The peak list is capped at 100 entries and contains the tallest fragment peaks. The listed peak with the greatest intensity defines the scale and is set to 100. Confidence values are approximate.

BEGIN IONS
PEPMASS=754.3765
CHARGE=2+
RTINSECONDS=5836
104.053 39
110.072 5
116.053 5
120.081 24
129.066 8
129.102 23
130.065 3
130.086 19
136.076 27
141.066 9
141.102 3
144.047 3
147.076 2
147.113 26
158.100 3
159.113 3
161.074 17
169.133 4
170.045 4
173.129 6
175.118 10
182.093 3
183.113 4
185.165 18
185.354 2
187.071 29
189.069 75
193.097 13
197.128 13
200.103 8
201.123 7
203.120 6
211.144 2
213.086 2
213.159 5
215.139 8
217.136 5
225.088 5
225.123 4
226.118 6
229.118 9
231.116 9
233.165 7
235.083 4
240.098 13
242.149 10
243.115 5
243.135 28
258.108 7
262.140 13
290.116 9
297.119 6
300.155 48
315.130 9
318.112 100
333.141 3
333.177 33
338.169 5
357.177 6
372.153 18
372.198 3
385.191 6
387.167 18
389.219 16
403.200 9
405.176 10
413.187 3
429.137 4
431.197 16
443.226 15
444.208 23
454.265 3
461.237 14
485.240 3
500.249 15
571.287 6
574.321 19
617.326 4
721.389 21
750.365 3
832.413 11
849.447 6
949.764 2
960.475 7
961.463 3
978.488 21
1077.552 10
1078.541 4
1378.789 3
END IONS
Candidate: MGELVEQFLQADK, probability 99%
Modifications: none; Molecular formula: C66H106N16O22S; Mass error: -0.3 ppm; Matched intensity: 75%; Bonds covered: 11 of 12; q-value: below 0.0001; Stretches of unproven order: M1-G2
What each peak is:
- b3, 318.11
- b2, 189.07
- int(GEL), 300.16
- imm. M, 104.05
- y3, 333.18
- int(GE), 187.07
- int(EL), 243.14
- y1, 147.11
- imm. F, 120.08
- y4-NH3, 444.21
- y1-H2O, 129.10
- y6, 721.39
- y8, 978.49
- y1-NH3, 130.09
- y5, 574.32
- int(EQF-H2O), 387.17
- int(LV-CO), 185.17
- a2, 161.07
- b4, 431.20
- int(QFL), 389.22
- y4-H2O, 443.23
- y4, 461.24
- int(EQ-H2O), 240.10
- y2, 262.14
- y7-NH3, 832.41
- y9, 1077.55
- int(LQ), 242.15
- int(EQF), 405.18
- a3, 290.12
- a4, 403.20
- int(QAD), 315.13
- int(VE), 229.12
- int(QA), 200.10
- int(EL-CO), 215.14
- int(VE-CO), 201.12
- int(EQ), 258.11
- y8-H2O, 960.48
- int(VEQ), 357.18
- y7, 849.45
- int(LV), 213.16
- int(EL-H2O), 225.12
- b4-H2O, 413.19
- y8-NH3, 961.46

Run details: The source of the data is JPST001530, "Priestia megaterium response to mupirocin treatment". The sample was sourced from Priestia megaterium NBRC 15308 = ATCC 14581. Sample conditions: strain: NBRC 15308 (ATCC 14581). The protein sample was treated with trypsin for digestion. Instrument for these spectra: Q Exactive.